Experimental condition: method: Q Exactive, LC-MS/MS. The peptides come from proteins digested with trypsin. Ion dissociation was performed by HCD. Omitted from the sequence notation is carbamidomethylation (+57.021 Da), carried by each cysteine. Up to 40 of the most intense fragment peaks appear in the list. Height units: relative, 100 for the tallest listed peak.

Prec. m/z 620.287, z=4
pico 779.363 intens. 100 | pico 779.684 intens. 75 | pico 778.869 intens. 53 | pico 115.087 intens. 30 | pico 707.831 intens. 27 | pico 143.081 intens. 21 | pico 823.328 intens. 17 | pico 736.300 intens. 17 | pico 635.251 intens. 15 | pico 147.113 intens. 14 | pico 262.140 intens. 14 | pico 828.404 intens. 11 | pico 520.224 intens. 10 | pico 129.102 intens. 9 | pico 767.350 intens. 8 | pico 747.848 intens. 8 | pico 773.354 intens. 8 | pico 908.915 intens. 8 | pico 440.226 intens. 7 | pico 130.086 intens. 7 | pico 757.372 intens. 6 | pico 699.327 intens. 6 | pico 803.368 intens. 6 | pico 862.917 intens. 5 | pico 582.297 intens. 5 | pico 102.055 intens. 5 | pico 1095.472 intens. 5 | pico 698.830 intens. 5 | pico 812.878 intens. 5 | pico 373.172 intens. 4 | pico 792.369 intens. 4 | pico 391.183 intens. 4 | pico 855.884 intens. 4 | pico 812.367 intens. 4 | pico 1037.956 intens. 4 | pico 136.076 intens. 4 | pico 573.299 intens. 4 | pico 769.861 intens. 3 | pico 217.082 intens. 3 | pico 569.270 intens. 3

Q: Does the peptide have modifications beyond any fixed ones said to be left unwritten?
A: Negative.

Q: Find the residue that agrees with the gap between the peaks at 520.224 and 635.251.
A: A gap of 115.027 fits aspartate (D), residue mass 115.027.

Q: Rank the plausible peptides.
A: AAPRADEGSESRTLDVSTDEEDK (almost certain)

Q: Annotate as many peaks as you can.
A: 147.113 (y1), 262.140 (y2), 391.183 (y3), 520.224 (y4), 635.251 (y5), 736.300 (y6), 823.328 (y7), 747.848 (y13++), 812.367 (y14++), 855.884 (y15++), 779.363 (y21+++), 143.081 (b2), 582.297 (b6), 778.869 (b15++), 828.404 (b16++), 129.102 (y1-H2O), 130.086 (y1-NH3), 373.172 (y3-H2O), 803.368 (y14-H2O++), 769.861 (b15-H2O++), 862.917 (b17-H2O++), 115.087 (a2), 217.082 (int. SE), 440.226 (int. PRAD), 569.270 (int. PRADE), 102.055 (imm. E)